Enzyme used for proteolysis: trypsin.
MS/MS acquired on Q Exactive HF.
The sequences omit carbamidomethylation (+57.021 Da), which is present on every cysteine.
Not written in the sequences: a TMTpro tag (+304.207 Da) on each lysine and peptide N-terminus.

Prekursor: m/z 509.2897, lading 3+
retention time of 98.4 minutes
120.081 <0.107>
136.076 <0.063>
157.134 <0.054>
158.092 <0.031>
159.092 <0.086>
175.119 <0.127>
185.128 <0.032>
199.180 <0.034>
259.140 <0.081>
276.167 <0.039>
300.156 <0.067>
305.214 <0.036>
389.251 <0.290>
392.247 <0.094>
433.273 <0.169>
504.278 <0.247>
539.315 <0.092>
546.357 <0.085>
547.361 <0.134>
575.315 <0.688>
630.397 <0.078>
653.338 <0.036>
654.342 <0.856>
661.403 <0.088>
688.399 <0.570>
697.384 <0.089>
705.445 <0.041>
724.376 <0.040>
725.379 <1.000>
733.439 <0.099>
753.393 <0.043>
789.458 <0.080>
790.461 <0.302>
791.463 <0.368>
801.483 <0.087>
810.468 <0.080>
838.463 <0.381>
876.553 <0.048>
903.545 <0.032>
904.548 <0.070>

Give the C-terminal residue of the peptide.
Arginine [R].

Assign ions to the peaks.
* 175.119 = y1+
* 276.167 = y2+
* 389.251 = y3+
* 504.278 = y4+
* 575.315 = y5+
* 688.399 = y6+
* 801.483 = y7+
* 392.247 = b1+
* 539.315 = b2+
* 654.342 = b3+
* 725.379 = b4+
* 838.463 = b5+
* 158.092 = y1-NH3+
* 259.140 = y2-NH3+
* 697.384 = a4+
* 810.468 = a5+
* 157.134 = int AL-CO
* 185.128 = int AL
* 300.156 = int DAL
* 120.081 = imm F
* 305.214 = tag ion

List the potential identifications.
SFDALLADLTR
Assignment confidence: confident
Competing matches: none close

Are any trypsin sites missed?
No.